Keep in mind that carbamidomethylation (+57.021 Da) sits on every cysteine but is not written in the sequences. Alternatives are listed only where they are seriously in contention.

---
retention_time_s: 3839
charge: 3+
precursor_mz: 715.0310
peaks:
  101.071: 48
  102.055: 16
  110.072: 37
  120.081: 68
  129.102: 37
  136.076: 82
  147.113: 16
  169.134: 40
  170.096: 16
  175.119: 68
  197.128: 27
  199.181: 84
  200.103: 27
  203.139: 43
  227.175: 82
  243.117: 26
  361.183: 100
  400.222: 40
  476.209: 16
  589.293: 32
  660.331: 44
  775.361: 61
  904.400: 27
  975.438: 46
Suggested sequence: ILLQGTPVAQM[Oxidation]AEDAIDGER
Posterior probability: 0.90
Alternative assignments: none close
Chemical formula: C90H151N25O33S
Error: +4.0 ppm
Explained intensity: 70%
Bond coverage: 9 of 19
Taxon: Equus caballus
Measured neutral mass: 2142.071 Da
Residues whose order the peaks leave open: L3-M11, G18-E19
Fragment assignments: [(101.071, "immonium Q"), (102.055, "immonium E"), (169.134, "int(PV-CO)"), (175.119, "y(1)"), (197.128, "int(PV)"), (199.181, "a(2)"), (200.103, "int(AQ)"), (227.175, "b(2)"), (361.183, "y(3)"), (400.222, "int(LQGT)"), (476.209, "y(4)"), (589.293, "y(5)"), (660.331, "y(6)"), (775.361, "y(7)"), (904.400, "y(8)"), (975.438, "y(9)")]

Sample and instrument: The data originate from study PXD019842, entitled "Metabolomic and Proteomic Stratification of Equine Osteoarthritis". The sample material stems from Equus caballus. Sample conditions: material: synovial fluid; extract: ProteoMiner depleted. Enzymatic digestion was performed using trypsin. MS/MS acquired on Q Exactive.